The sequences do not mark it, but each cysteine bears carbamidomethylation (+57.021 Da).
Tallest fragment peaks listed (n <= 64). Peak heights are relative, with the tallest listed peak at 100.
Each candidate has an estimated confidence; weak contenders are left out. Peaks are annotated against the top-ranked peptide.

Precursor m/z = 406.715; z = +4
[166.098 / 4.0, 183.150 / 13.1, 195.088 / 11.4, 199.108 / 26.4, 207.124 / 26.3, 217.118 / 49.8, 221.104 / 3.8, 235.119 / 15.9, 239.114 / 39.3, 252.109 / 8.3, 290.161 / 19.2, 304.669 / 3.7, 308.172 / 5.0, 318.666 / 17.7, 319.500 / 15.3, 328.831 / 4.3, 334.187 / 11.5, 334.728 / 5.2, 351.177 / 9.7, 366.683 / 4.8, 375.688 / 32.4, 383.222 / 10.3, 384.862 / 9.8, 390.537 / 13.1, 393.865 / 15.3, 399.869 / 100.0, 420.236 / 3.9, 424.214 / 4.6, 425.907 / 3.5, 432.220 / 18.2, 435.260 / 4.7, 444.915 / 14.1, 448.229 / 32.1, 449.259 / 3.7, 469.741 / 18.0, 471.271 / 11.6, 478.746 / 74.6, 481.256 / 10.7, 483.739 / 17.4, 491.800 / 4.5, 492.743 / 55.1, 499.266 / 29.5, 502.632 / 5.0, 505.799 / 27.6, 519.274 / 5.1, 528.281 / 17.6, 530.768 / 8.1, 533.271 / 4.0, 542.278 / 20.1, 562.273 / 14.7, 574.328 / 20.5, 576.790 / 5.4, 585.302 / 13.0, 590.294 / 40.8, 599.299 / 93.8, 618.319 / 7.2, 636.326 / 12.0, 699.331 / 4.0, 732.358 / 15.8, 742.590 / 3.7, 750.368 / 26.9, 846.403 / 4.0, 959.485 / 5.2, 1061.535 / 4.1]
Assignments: 217.118 y2 +PT | 239.114 b2 +HT | 499.266 b4 +LF | 636.326 b5 +H | 318.666 b5(2+) | 750.368 b6 +N | 375.688 b6(2+) | 424.214 b7(2+) +P | 492.743 b8(2+) +H | 328.831 b8(3+) | 542.278 b9(2+) +V | 599.299 b10(2+) +N | 399.869 b10(3+) | 432.220 b11(3+) +P | 199.108 y2-H2O | 221.104 b2-H2O | 334.187 b3-H2O | 481.256 b4-H2O | 618.319 b5-H2O | 732.358 b6-H2O | 366.683 b6-H2O(2+) | 483.739 b8-H2O(2+) | 533.271 b9-H2O(2+) | 590.294 b10-H2O(2+) | 471.271 a4 | 207.124 internal PH-CO | 235.119 internal PH | 252.109 internal HN | 351.177 internal HVN | 448.229 internal NPHV
Top hit: HTLFHNPHVNPLPT, very high
Modified residues: none; Elemental formula: C75H110N22O19; Calculated monoisotopic mass: 1622.8318 Da; Matched intensity: 66%; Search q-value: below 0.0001; Order not shown by the fragments: H1-T2, L3-F4, P13-T14

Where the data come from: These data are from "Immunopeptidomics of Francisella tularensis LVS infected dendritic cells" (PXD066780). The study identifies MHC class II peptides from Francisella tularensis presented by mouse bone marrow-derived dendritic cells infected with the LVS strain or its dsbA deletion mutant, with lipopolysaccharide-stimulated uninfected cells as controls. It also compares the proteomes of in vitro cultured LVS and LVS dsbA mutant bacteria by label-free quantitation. Take into account that no protease digestion was applied to these peptides. Which instrument? Q Exactive.